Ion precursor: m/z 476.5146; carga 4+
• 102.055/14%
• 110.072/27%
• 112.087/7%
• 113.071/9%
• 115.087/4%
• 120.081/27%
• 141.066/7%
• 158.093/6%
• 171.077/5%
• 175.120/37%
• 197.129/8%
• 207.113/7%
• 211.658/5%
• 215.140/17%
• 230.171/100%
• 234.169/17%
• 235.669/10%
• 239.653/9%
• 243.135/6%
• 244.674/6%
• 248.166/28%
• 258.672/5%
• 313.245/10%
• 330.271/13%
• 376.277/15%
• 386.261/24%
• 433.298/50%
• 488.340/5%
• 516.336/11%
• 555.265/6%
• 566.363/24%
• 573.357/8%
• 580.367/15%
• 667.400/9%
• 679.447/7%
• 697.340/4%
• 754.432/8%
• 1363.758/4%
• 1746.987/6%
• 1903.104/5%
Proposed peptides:
#1 [+229.1629]-KHALLEADVAAHQDR [likely]
#2 K[+229.1629]HALLEADVAAHQDR [long shot]
Neutral mass: 1902.029 Da
Labelled peaks (top candidate):
- y1 +R, 175.120
- y4 +HQD, 555.265
- y6 +AA, 697.340
- b2^2+ +[+229.1629]-KH, 248.166
- b3 +A, 566.363
- b4 +L, 679.447
- y1-NH3, 158.093
- b2-NH3^2+, 239.653
- a1, 330.271
- immonium E, 102.055
- immonium H, 110.072
- immonium R-NH3, 112.087
- tag ion, 230.171

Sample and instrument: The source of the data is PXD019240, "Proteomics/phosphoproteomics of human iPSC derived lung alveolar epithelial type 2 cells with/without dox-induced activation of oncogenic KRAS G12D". The sample was obtained from Homo sapiens. Sample details: strain: iPSC line with NKX2-1 GFP and SFTPC tdTomato reporters; material: iPSC-derived alveolar epithelial type 2 cells; genotype: doxycycline-inducible KRAS G12D in AAVS1; extract: whole proteome; tmt mix: doxycycline vs vehicle. Proteins were cut into peptides with trypsin. Data were collected on Q Exactive HF-X. The software merged each recognised isotope cluster into one peak at charge 1.